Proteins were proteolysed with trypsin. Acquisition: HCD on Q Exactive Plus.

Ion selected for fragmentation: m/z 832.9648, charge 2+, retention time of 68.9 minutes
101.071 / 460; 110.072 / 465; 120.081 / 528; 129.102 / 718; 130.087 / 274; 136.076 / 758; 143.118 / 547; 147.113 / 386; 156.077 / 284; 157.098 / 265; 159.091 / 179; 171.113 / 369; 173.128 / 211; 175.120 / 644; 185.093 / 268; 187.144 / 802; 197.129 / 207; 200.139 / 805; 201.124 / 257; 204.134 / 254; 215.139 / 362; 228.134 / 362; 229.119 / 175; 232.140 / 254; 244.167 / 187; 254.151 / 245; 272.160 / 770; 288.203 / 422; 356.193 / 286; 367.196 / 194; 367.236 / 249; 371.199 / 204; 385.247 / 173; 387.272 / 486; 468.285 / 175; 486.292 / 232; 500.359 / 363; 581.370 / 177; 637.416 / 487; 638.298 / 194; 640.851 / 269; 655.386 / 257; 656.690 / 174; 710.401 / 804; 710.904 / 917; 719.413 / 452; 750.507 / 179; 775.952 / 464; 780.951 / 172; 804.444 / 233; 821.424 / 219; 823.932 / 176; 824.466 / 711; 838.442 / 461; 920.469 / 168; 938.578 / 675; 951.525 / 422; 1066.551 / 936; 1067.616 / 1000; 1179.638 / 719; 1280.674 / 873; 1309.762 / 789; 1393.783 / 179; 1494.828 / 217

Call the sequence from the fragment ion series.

The neutral mass calculated from the precursor m/z 832.9648 and charge 2+ is 1663.915 Da.

The y ladder begins at 19.018 (water plus a proton) and is read from the C-terminus:
y1 147.113: +128.095 = K
y2 204.134: +57.021 = G
y3 367.196: +163.062 = Y
y? 838.442: +471.246 = unidentified residues
y? 951.525: +113.083 = L/I
y? 1066.551: +115.026 = D
y? 1179.638: +113.087 = L/I
y? 1280.674: +101.036 = T
From the last y ion up to MH+: 384.25 = unidentified residues

The b series goes from the N-terminus, and its starting value is a proton (1.007):
b2 171.113: +170.106 = a gap, perhaps A + V, or G + L/I
b3 272.160: +101.047 = T
b4 385.247: +113.087 = L/I
b5 486.292: +101.045 = T

Combined: <170.106>TLTLDL<471.246>YGK. These steps give only the mass of each gap. L = Leu or Ile.

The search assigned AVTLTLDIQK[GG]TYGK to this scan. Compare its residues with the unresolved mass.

AV accounts for the 170.106 gap (calc. 170.106).
QK[GG]T accounts for the 471.246 gap (calc. 471.244).
Peptide mass: 1663.914 Da (calculated).

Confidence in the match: confident
Peaks accounted for:
| m/z | ion |
|---|---|
| 147.113 | y1 |
| 204.134 | y2 |
| 367.196 | y3 |
| 838.442 | y6 |
| 951.525 | y7 |
| 1066.551 | y8 |
| 1179.638 | y9 |
| 1280.674 | y10 |
| 640.851 | y10^2 |
| 1393.783 | y11 |
| 1494.828 | y12 |
| 171.113 | b2 |
| 272.160 | b3 |
| 385.247 | b4 |
| 486.292 | b5 |
| 129.102 | y1-H2O |
| 130.087 | y1-NH3 |
| 821.424 | y6-NH3 |
| 254.151 | b3-H2O |
| 367.236 | b4-H2O |
| 468.285 | b5-H2O |
| 581.370 | b6-H2O |
| 143.118 | a2 |
| 244.167 | a3 |
| 101.071 | immonium Q |
| 136.076 | immonium Y |